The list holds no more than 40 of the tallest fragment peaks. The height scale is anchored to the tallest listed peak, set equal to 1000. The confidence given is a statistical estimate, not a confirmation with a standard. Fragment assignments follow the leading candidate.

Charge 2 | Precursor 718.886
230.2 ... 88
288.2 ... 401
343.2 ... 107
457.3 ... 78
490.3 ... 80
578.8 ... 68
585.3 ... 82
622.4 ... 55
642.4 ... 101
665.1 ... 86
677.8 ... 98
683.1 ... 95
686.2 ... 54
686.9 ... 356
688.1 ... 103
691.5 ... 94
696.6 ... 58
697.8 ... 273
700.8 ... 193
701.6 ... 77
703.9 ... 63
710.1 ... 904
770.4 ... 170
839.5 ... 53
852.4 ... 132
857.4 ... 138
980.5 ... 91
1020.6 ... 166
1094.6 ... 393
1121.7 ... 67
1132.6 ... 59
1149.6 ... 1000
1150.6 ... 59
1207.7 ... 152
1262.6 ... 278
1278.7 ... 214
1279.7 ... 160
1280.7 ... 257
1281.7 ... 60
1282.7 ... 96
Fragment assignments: 288.2 y2 +IR, 852.4 y7, 980.5 y8 +Q, 1094.6 y9 +N, 343.2 b1 +[+229.1629]-L, 457.3 b2 +N, 585.3 b3 +Q, 642.4 b4 +G, 770.4 b5 +Q, 857.4 b6 +S, 1020.6 b7 +Y, 1149.6 b8 +E, 1262.6 b9 +I, 839.5 b6-H2O, 1132.6 b8-NH3, 1121.7 a8, 710.1 prec-H2O 2+, 1150.6 b8 isotope
Proposed peptide: [+229.1629]-LNQGQSYEIR
Assignment confidence: 0.99
Also possible: none in contention
Share of listed intensity explained: 61%
Bond coverage: 9 of 9
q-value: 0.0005
Measured neutral mass: 1435.757 Da
Stretches of unproven order: none

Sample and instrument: Taxonomy: Rattus norvegicus. Recorded for this sample: strain: Han Wistar (RjHan:WI); time: 12 weeks on diet; diet: CDAA and CSAA animals mixed in one TMT plex. Proteins were digested with trypsin. Instrument: Orbitrap Fusion Lumos; fragmentation: CID. Fragment m/z values are accurate only to about 0.5.